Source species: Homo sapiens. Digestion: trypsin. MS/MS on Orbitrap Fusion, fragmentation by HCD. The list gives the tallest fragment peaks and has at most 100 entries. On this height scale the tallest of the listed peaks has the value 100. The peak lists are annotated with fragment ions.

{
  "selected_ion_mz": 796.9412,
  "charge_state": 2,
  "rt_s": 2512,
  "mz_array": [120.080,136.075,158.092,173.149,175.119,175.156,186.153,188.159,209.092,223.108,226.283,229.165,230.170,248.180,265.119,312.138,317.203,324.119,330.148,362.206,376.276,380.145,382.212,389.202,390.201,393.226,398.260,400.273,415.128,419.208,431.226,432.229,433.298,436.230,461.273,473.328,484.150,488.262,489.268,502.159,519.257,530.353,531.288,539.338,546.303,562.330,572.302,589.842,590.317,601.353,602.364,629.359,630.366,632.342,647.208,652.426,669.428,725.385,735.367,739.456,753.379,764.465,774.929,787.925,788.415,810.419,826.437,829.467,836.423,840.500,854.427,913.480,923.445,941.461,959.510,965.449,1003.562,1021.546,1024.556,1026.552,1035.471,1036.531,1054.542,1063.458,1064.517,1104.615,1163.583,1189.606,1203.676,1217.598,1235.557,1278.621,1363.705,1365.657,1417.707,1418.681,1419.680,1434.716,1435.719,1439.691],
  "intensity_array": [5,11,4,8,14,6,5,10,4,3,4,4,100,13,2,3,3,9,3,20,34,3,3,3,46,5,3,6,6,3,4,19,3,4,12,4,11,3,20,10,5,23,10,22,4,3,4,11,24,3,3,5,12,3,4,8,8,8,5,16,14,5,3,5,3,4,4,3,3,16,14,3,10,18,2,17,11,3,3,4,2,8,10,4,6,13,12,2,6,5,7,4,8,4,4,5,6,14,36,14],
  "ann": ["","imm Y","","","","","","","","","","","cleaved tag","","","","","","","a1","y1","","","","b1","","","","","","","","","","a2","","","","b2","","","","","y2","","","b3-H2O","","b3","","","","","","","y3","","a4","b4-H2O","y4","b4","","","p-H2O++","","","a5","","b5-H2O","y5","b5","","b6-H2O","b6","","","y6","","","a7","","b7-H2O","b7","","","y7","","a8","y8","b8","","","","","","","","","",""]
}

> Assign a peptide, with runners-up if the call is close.
[TMT6plex]-C[Carbamidomethyl]VTYTSLYK[TMT6plex] (99%)

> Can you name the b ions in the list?
b1, b2, b3, b4, b5, b6, b7 and b8.

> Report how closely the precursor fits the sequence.
A theoretical m/z of 796.9416 puts the error at -0.4 ppm.

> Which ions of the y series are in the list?
y1, y2, y3, y4, y5, y6, y7 and y8.

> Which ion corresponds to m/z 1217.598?
For m/z 1217.598, the assignment is b8: the first 8 residues (CVTYTSLY), charge 1+.